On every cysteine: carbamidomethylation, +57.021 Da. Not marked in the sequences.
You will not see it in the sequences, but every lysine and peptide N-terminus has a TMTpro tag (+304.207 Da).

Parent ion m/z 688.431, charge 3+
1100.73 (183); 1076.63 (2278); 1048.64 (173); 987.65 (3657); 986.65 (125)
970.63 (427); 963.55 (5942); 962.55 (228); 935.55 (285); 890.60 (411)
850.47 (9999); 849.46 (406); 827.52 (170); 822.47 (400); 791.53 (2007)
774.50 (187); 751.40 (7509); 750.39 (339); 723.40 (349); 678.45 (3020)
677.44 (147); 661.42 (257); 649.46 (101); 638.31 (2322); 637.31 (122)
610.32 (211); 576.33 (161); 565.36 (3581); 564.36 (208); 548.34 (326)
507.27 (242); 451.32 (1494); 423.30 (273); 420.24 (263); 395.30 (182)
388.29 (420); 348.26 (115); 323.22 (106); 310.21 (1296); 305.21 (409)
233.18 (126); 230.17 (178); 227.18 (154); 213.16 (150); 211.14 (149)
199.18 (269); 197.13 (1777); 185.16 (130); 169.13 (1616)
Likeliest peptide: DSMLVLLPVLLNK [very high, 99%]
Calculated mass: 2062.2721 Da
Cleavages seen: 12 of 12
Protein: Syntaxin binding protein 3 (Stxbp3, Q99PV2)
Species: Rattus norvegicus
Observed mass: 2062.271 Da
Peaks accounted for: 169.13 (int(PV-28)), 185.16 (int(LV-28)), 197.13 (int(PV)), 199.18 (int(LL-28)), 211.14 (int(LP)), 213.16 (int(LV)), 227.18 (int(LL)), 305.21 (cleaved tag), 310.21 (int(LPV)), 420.24 (b1), 423.30 (int(VLLP)), 451.32 (y1), 507.27 (b2), 548.34 (y2-17), 565.36 (y2), 610.32 (a3), 638.31 (b3), 661.42 (y3-17), 678.45 (y3), 723.40 (a4), 751.40 (b4), 774.50 (y4-17), 791.53 (y4), 822.47 (a5), 850.47 (b5), 890.60 (y5), 935.55 (a6), 963.55 (b6), 970.63 (y6-17), 987.65 (y6), 1048.64 (a7), 1076.63 (b7), 1100.73 (y7)

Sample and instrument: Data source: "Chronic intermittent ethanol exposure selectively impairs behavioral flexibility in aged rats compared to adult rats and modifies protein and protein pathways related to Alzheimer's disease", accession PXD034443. Organism of origin: Rattus norvegicus. Experimental condition: material: hippocampus; time: aged (70 weeks old at start); tmt mix: ethanol gavage and water gavage rats; fraction: 1. The proteins underwent trypsin digestion. Acquisition was done on Q Exactive HF.